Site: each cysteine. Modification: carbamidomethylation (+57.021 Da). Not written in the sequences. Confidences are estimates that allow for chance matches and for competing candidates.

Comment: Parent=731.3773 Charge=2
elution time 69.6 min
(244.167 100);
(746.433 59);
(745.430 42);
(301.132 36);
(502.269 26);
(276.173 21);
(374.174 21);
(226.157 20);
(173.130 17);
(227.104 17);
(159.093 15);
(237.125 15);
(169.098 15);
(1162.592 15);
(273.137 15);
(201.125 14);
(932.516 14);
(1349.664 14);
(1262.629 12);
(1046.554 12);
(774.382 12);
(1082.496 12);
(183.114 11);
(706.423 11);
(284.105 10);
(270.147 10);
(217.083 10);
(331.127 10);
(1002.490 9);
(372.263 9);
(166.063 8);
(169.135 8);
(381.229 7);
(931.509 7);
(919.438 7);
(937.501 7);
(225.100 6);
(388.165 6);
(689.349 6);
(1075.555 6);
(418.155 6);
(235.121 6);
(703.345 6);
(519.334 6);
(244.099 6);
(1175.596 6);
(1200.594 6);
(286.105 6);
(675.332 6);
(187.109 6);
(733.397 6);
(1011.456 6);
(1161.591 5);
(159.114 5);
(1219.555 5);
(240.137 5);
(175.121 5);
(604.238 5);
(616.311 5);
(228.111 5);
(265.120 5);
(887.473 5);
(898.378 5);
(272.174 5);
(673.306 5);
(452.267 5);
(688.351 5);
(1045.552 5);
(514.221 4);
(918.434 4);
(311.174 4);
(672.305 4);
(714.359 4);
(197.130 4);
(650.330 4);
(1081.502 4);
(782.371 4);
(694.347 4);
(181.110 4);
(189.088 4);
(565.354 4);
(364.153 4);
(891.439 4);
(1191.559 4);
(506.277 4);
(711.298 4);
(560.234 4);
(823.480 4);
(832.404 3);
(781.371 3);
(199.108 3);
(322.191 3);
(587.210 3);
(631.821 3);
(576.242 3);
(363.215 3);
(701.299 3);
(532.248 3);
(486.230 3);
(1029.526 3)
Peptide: ISSENWPEFKPK
Reliability: firm, 99%
Modified residues: none
Chemical formula: C68H100N16O20
Protein: glutathione transferase (GST sigma, Q5CCJ4)
Residues: 34-45
Organism: Bombyx mori
Order not shown by the fragments: I1-S2, S3-E4, P7-E8, P11-K12
Annotated peaks:
y2 +PK	244.167
y3 +K	372.263
y4 +F	519.334
y6 +PE	745.430
y7 +W	931.509
y8 +N	1045.552
b2 +IS	201.125
y2-18	226.157
b2-18	183.114
b3-18	270.147
b5-17	514.221
a2	173.130
int(SEN)	331.127
int(PEF)	374.174
int(PEFK)	502.269
imm(W)	159.093

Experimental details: Derived from Bombyx mori. Protease: trypsin. Tandem mass spectra were obtained on Orbitrap Exploris 480 by means of HCD fragmentation.